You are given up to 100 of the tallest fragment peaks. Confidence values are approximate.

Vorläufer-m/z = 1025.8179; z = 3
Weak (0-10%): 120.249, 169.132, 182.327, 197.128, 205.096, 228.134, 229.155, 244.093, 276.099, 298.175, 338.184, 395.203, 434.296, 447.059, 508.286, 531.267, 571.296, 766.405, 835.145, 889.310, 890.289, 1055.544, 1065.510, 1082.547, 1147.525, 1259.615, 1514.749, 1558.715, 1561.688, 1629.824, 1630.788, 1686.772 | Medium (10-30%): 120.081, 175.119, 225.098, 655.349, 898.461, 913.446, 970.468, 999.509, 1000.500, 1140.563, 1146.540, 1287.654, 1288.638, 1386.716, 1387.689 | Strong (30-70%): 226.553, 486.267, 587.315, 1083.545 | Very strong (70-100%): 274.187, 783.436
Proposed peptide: SHIGLFEEGIGFVQDGNEM(+15.99)TDPVTPDVR
Conf.: almost certain, 99%
Theoretical neutral mass: 3074.4291 Da | Precursor mass error: +0.9 ppm | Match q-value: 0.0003 | Neutral mass: 3074.432 Da | Peptide ends: one end was not made by the enzyme
Annotation: 783.436 (y7), 274.187 (y2), 486.267 (y4), 587.315 (y5), 1083.545 (b10), 1287.654 (b12), 120.081 (imm F), 999.509 (y9), 1140.563 (b11), 1386.716 (b13), 970.468 (b9), 898.461 (y8), 913.446 (b8), 225.098 (b2), 1146.540 (y10), 175.119 (y1), 655.349 (b6), 508.286 (b5), 338.184 (b3), 395.203 (b4), 197.128 (internal PV), 1514.749 (b14), 1082.547 (y10-CH4SO), 766.405 (y7-NH3), 1561.688 (y14), 228.134 (internal VQ), 1055.544 (a10), 169.132 (internal PV-CO), 298.175 (internal PVT), 205.096 (internal GF), 244.093 (internal QD)

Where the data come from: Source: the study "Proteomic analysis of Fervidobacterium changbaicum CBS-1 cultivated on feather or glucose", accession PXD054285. Sample source (organism): Fervidobacterium changbaicum. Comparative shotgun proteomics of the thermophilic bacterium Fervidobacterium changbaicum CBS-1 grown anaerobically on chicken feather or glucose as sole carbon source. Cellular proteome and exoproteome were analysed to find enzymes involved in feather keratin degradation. Conditions of this sample: strain: CBS-1; genome: CP026721. Protein digestion was performed with trypsin. Mass spectrometer used: Orbitrap Exploris 480.